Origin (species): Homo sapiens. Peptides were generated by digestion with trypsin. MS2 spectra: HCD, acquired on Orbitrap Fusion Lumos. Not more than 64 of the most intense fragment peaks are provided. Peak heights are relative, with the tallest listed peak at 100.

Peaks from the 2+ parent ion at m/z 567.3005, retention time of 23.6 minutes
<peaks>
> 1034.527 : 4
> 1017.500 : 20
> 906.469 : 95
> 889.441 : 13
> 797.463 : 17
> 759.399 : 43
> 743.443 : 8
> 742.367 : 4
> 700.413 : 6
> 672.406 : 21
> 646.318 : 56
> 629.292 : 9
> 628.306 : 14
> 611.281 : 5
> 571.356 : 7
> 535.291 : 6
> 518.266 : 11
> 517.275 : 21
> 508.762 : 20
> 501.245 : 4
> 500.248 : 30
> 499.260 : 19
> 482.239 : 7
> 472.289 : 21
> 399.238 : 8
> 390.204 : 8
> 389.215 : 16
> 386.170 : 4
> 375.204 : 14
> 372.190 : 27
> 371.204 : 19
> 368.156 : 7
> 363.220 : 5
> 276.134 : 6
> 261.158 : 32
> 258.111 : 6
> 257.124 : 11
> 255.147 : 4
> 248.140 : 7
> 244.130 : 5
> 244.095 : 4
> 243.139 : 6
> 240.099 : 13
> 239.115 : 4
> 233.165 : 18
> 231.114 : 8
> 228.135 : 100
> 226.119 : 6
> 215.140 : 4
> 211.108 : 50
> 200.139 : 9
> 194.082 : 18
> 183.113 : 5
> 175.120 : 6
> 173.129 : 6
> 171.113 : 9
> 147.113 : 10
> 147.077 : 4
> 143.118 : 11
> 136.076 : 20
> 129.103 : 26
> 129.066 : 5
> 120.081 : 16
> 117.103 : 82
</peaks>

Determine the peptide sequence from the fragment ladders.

A neutral mass of 1132.586 Da follows from the precursor at m/z 567.3005 with charge 2+.

The y series goes from the C-terminus, and its starting value is water plus a proton (19.018):
y1 147.113: +128.095 = K
y2 261.158: +114.045 = N
y3 389.215: +128.057 = Q
y4 517.275: +128.060 = Q
y5 646.318: +129.043 = E
y6 759.399: +113.081 = L/I
y7 906.469: +147.070 = F
y8 1034.527: +128.058 = Q
MH+ minus the last y ion: 99.07 = V

For the b series, read from the N-terminus and start from a proton (1.007):
b2 228.135: +227.128 = a gap that fits A + R, or L/I + N, or Q + V (order open)
b3 375.204: +147.069 = F

matched_peptide = VQFLEQQNK; calculated_mass = 1132.588 Da. The masses do not tell L from I, so that choice is not read from the ladders.

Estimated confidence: 99%
Marked peaks: 147.113 = y1 | 261.158 = y2 | 389.215 = y3 | 517.275 = y4 | 646.318 = y5 | 759.399 = y6 | 906.469 = y7 | 1034.527 = y8 | 228.135 = b2 | 375.204 = b3 | 129.103 = y1-H2O | 244.130 = y2-NH3 | 371.204 = y3-H2O | 372.190 = y3-NH3 | 499.260 = y4-H2O | 500.248 = y4-NH3 | 628.306 = y5-H2O | 629.292 = y5-NH3 | 742.367 = y6-NH3 | 889.441 = y7-NH3 | 1017.500 = y8-NH3 | 508.762 = y8-H2O^2 | 211.108 = b2-NH3 | 200.139 = a2 | 240.099 = int. EQ-H2O | 248.140 = int. QF-CO | 257.124 = int. QQ | 258.111 = int. EQ | 276.134 = int. QF | 368.156 = int. EQQ-H2O | 386.170 = int. EQQ | 390.204 = int. FLE | 518.266 = int. QFLE | 120.081 = F immonium